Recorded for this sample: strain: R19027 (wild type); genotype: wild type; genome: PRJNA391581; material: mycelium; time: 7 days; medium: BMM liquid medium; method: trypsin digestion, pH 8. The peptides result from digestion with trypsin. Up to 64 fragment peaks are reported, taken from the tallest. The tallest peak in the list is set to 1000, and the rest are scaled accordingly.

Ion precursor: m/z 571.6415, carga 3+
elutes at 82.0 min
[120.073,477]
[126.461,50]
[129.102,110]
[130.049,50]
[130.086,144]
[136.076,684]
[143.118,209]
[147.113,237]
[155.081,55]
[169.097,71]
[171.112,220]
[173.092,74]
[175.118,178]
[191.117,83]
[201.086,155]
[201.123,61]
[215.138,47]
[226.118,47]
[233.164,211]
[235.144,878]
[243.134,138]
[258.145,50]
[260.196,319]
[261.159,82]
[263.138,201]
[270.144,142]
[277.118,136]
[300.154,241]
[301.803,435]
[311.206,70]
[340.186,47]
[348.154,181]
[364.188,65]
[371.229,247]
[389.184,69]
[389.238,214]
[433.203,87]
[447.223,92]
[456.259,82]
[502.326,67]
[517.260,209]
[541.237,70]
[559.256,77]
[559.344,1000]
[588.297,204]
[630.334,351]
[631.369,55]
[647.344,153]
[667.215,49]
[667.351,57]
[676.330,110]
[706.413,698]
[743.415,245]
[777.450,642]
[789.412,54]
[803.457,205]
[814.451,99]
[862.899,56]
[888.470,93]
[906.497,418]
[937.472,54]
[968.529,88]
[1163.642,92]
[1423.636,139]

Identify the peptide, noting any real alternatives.
YVTSVSGLEAFGLELK (confidence 99%)

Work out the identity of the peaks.
y5 = 559.344, a2 = 235.144, y6 = 706.413, immonium Y = 136.076, y7 = 777.450, y8 = 906.497, y2 = 260.196, y3-H2O = 371.229, GLE internal = 300.154, y1 = 147.113, GL internal = 171.112, y3 = 389.238, GL-CO internal = 143.118, b2 = 263.138, EAF internal = 348.154, EA internal = 201.086, y1-NH3 = 130.086, LE internal = 243.134, b7-H2O = 676.330, y1-H2O = 129.102, FGLE internal = 447.223, b4-H2O = 433.203, EA-CO internal = 173.092, y4 = 502.326, b3 = 364.188, VT internal = 201.123, b8-H2O = 789.412, SGL internal = 258.145, LE-CO internal = 215.138

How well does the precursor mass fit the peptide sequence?
The theoretical value, m/z 571.6417, yields a relative error of -0.3 ppm.